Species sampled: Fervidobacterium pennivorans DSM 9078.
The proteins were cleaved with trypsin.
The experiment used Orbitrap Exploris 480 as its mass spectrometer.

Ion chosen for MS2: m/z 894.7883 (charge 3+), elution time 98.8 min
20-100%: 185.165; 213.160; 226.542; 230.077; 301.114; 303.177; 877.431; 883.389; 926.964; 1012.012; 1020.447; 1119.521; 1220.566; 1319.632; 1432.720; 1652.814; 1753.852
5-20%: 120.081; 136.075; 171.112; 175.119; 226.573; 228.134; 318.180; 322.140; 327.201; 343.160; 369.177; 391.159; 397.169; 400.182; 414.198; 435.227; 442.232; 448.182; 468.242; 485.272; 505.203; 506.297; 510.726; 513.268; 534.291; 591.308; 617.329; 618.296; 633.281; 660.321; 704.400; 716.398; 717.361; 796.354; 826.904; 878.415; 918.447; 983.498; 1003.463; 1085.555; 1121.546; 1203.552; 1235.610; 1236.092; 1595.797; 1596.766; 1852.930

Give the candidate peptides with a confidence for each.
* VINDAFGIVTGYLVTVHSYTNDQR (0.99)

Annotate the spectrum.
a2 185.165; y8 1020.447; y10 1220.566; y2 303.177; b2 213.160; y7 883.389; y11 1319.632; int. NDA 301.114; int. ND 230.077; y16^2+ 926.964; y9 1119.521; y12 1432.720; y18^2+ 1012.012; y15^2+ 877.431; y15 1753.852; y14 1652.814; y19^2+ 1085.555; b4 442.232; y6 796.354; int. IND 343.160; b7 717.361; int. NDAF 448.182; b5 513.268; int. FGI 318.180; y14^2+ 826.904; b3 327.201; int. TGYL 435.227; y11^2+ 660.321; y13 1595.797; y22^2+ 1235.610; int. INDA 414.198; int. TGY 322.140; y16 1852.930; imm. Y 136.075; y8^2+ 510.726; y16-NH3^2+ 918.447; int. IN 228.134; int. GI 171.112; imm. F 120.081; a5 485.272; int. DAFG 391.159; y10-NH3 1203.552; y17^2+ 983.498; y1 175.119